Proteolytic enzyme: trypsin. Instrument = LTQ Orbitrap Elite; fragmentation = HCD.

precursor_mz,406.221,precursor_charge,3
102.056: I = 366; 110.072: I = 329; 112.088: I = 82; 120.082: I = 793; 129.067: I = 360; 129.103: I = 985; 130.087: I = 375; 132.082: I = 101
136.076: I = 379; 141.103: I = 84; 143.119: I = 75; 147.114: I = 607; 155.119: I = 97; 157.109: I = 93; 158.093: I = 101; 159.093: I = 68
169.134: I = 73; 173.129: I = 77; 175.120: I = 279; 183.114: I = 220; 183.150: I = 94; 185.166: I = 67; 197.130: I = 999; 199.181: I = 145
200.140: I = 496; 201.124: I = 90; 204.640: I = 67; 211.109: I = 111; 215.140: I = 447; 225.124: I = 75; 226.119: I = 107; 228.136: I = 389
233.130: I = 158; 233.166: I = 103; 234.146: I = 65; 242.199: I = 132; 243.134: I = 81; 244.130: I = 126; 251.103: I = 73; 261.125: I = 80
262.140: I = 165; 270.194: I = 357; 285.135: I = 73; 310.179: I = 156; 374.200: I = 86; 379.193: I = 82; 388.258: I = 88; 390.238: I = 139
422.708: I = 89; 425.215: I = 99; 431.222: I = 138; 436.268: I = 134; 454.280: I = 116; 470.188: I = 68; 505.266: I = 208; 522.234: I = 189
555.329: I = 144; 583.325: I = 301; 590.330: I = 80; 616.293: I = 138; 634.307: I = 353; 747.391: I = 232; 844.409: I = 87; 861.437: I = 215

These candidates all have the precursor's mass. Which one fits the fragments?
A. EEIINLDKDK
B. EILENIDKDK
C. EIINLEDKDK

Chosen: C (EIINLEDKDK). b and y ions matched to peaks: 4 for A, 7 for B and 10 for C.

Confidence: very strong, 99%
Ions assigned: 102.056 is a1, 129.103 is y1-H2O, 130.087 is y1-NH3, 147.114 is y1, 215.140 is a2, 225.124 is b2-H2O, 243.134 is b2, 244.130 is y2-H2O, 262.140 is y2, 374.200 is y6^2+, 390.238 is y3, 422.708 is y7-NH3^2+, 431.222 is y7^2+, 505.266 is y4, 616.293 is y5-H2O, 634.307 is y5, 747.391 is y6, 844.409 is y7-NH3, 861.437 is y7